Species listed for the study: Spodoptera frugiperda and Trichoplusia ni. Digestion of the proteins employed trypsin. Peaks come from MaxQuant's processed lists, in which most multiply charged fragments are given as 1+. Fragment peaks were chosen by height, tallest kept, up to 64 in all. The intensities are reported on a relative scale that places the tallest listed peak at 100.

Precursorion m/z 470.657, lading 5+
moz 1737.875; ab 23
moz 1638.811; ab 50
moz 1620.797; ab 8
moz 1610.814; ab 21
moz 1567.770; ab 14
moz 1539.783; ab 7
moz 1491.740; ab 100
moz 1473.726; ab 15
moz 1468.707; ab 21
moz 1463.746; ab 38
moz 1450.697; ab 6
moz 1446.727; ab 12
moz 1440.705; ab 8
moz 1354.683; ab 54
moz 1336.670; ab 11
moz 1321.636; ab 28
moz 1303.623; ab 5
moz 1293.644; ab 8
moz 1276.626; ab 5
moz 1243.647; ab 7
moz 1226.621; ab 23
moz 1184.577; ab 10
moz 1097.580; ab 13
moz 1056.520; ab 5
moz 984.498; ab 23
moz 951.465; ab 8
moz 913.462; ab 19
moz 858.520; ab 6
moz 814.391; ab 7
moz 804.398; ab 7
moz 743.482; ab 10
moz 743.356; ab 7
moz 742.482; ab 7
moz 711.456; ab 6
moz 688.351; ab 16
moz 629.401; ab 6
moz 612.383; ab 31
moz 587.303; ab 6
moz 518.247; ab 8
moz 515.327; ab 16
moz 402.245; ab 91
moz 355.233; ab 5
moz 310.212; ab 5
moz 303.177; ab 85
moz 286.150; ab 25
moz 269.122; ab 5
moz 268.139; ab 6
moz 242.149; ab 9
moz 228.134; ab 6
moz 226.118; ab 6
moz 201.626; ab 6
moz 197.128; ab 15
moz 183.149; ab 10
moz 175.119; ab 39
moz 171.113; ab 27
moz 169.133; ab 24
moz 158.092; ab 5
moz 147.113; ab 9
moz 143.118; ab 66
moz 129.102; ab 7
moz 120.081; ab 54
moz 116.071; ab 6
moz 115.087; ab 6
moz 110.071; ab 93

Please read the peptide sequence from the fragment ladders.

With a charge of 5+, the precursor at m/z 470.657 amounts to 2348.249 Da as a neutral molecule.

The y ions, taken from the C-terminus, build up from water plus a proton (19.018):
y1 175.119: +156.101 = R
y2 303.177: +128.058 = Q
y3 402.245: +99.068 = V
y4 515.327: +113.082 = L/I
y5 612.383: +97.056 = P
y6 711.456: +99.073 = V
y7 858.520: +147.064 = F
What remains between the final y ion and the whole peptide (MH+)? 1490.74 = an open gap

b series, N-terminal end first, starting from the mass of a proton (1.007):
b2 171.113: +170.106 = a gap that may be A + V, or G + L/I (this step gives no order)
b3 242.149: +71.036 = A
b 587.303: +345.154 = an open gap
b 688.351: +101.048 = T
b 913.462: +225.111 = a gap that may be P + Q (this step gives no order)
b 984.498: +71.036 = A
b 1097.580: +113.082 = L/I
b 1226.621: +129.041 = E
b 1354.683: +128.062 = Q
b 1491.740: +137.057 = H
b 1638.811: +147.071 = F
b 1737.875: +99.064 = V

That gives [170.106 Da]A[345.154 Da]T[225.111 Da]ALEQHFVPLVQR; these steps do not settle the rest. L stands for leucine or isoleucine, which have the same mass.

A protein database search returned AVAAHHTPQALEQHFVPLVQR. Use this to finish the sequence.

170.106 Da is AV, whose residues add up to 170.106.
345.154 Da is AHH, whose residues add up to 345.155.
225.111 Da is PQ, whose residues add up to 225.111.
Total: 2348.250 Da calculated, 2348.249 Da from the precursor.

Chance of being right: 0.99
Peak annotations: imm(H) (110.071); imm(F) (120.081); a2 (143.118); y1-17 (158.092); int. VP-28 (169.133); b2 (171.113); y1 (175.119); int. VP (197.128); y3^2 (201.626); int. PQ (226.118); int. VQ (228.134); b3 (242.149); y2-17 (286.150); y2 (303.177); int. VPL (310.212); y3 (402.245); y4 (515.327); b6 (587.303); y5 (612.383); b7 (688.351); y6 (711.456); y7 (858.520); b9 (913.462); b10 (984.498); b11 (1097.580); b12 (1226.621); b13-18 (1336.670); b13 (1354.683); a14 (1463.746); b14-18 (1473.726); b14 (1491.740); a15 (1610.814); b15-18 (1620.797); b15 (1638.811); b16 (1737.875)